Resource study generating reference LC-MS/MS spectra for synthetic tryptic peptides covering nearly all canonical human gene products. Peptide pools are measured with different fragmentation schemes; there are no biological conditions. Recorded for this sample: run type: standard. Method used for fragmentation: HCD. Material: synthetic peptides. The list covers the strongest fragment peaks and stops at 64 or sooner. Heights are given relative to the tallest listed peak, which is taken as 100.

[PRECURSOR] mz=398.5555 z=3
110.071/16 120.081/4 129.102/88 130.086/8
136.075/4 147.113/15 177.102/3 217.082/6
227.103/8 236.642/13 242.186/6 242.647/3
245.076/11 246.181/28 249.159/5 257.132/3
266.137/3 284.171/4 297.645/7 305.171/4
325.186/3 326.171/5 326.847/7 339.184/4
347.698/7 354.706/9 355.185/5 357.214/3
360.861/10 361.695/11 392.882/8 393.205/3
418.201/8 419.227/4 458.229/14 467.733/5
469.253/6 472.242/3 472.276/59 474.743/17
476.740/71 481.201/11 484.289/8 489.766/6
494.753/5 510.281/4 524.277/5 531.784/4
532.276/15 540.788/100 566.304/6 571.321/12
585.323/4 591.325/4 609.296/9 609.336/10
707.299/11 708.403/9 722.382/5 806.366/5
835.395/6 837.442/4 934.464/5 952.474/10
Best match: IKDEVHPEVK
Chance of being right: 0.99
Other possibilities: nothing close
Molecular formula: C53H88N14O17
Precursor mass error: -0.4 ppm
Intensity explained: 78%
Bonds covered: 8 of 9
Precursor neutral mass: 1192.645 Da
Fragment assignments:
mz,ion
147.11,y1
246.18,y2
472.28,y4
236.64,y4(2+)
609.34,y5
305.17,y5(2+)
708.40,y6
354.71,y6(2+)
837.44,y7
419.23,y7(2+)
952.47,y8
476.74,y8(2+)
540.79,y9(2+)
360.86,y9(3+)
242.19,b2
357.21,b3
585.32,b5
722.38,b6
361.70,b6(2+)
474.74,b8(2+)
524.28,b9(2+)
129.10,y1-H2O
130.09,y1-NH3
591.33,y5-H2O
934.46,y8-H2O
467.73,y8-H2O(2+)
531.78,y9-H2O(2+)
532.28,y9-NH3(2+)
392.88,precursor-NH3(3+)
217.08,internal DE-CO
227.10,internal PE
245.08,internal DE
326.17,internal PEV
472.24,internal KDEV
481.20,internal DEVH
110.07,imm(H)